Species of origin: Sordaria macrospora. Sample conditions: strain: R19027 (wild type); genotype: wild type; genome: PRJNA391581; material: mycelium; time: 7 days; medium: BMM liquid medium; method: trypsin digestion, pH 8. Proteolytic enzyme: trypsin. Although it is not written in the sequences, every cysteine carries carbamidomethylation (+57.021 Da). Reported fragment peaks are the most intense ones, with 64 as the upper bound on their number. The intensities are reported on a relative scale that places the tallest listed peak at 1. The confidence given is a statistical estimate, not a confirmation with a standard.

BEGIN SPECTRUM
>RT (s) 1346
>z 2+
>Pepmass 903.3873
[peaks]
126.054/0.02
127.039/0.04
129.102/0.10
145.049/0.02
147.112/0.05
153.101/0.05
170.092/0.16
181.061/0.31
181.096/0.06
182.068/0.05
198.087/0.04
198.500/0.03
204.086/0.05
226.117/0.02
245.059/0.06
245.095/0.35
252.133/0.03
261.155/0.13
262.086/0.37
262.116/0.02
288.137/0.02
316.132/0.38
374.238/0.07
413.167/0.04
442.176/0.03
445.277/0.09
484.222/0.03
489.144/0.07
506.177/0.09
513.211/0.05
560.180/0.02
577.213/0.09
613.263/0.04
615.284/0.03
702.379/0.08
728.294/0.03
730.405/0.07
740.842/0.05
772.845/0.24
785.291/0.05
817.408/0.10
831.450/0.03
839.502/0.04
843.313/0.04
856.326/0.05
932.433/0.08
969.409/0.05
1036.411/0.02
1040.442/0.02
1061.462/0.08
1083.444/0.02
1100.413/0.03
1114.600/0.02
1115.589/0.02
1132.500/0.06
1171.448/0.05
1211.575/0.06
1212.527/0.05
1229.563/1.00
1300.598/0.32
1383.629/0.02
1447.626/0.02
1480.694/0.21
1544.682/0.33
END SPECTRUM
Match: NM[Oxidation]PM[Oxidation]APAEDDQEALNK
Assignment confidence: 99%
Precursor error: -0.4 ppm
Explained intensity: 76%
Bonds covered: 13 of 15
From protein: mRNA decay factor PAT1 domain-containing protein (SMACR_04662, A0A8S8ZVE5)
Protein's organism: Sordaria macrospora
Residues the ladder does not order: N1-M2, Q11-E12
Peak annotations: 129.102 = y1-H2O+, 147.112 = y1+, 198.087 = b2-CH4SO+, 245.059 = b2-NH3+, 245.095 = M[Oxidation]P internal, 261.155 = y2+, 262.086 = b2+, 316.132 = PM[Oxidation]A internal, 374.238 = y3+, 413.167 = PAED internal, 442.176 = b4-CH4SO+, 445.277 = y4+, 484.222 = PM[Oxidation]APA internal, 489.144 = b4-NH3+, 506.177 = b4+, 513.211 = b5-CH4SO+, 560.180 = b5-NH3+, 577.213 = b5+, 613.263 = PM[Oxidation]APAE internal, 615.284 = y11++, 702.379 = y6+, 772.845 = y14++, 817.408 = y7+, 856.326 = b8-H2O+, 932.433 = y8+, 1061.462 = y9+, 1132.500 = y10+, 1212.527 = y11-NH3+, 1229.563 = y11+, 1300.598 = y12+, 1383.629 = y13-CH4SO+, 1447.626 = y13+, 1480.694 = y14-CH4SO+, 1544.682 = y14+